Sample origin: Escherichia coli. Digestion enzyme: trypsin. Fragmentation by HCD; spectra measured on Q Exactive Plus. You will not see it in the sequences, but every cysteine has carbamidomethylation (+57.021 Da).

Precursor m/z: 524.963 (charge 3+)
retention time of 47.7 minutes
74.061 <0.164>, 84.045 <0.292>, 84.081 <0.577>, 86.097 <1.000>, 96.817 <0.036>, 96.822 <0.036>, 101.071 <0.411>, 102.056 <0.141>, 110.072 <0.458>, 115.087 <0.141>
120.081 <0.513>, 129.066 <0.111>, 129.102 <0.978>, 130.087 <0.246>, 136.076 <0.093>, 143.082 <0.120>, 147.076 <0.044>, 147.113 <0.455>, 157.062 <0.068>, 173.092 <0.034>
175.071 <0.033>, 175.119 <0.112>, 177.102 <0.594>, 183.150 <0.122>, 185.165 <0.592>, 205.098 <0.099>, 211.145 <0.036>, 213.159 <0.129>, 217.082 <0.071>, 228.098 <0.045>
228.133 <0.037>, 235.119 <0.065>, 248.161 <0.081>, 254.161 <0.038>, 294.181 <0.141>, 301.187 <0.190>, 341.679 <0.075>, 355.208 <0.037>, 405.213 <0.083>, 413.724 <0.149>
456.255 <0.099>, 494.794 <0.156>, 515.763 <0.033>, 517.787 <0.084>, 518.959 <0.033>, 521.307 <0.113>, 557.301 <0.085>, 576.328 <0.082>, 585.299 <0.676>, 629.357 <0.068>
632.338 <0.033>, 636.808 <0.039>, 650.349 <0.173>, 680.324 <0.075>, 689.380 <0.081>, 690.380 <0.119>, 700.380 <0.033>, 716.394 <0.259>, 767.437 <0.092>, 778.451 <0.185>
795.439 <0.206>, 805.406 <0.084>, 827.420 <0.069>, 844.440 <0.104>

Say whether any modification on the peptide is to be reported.
No modification to report.

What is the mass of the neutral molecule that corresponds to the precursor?
A neutral mass of 1571.867 Da follows from (m/z − 1.00728) × 3.

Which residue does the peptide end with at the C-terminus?
The residue is lysine (K).

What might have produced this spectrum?
- RPTTEPLKEVQFK 99%

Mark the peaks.
147.11	y1
74.06	y1^2
294.18	y2
521.31	y4
650.35	y5
778.45	y6
494.79	y8^2
254.16	b2
355.21	b3
456.26	b4
585.30	b5
341.68	b6^2
795.44	b7
576.33	b10^2
129.10	y1-18
130.09	y1-17
405.21	y3-17
632.34	y5-18
700.38	y12-17^2
517.79	b9-18^2
557.30	a5
767.44	a7
518.96	precursor-18^3
84.05	Imm-E-18
84.08	Imm-K-17
86.10	Imm-L/I
101.07	Imm-Q
102.06	Imm-E
120.08	Imm-F

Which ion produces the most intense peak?
Ion Imm-L/I is the peak at m/z 86.097: the immonium ion of leucine or isoleucine.

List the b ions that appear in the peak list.
b2, b3, b4, b5, b6, b7 and b10.

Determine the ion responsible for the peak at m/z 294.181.
It is y2 at m/z 294.181: the last 2 residues (FK), charge 1+.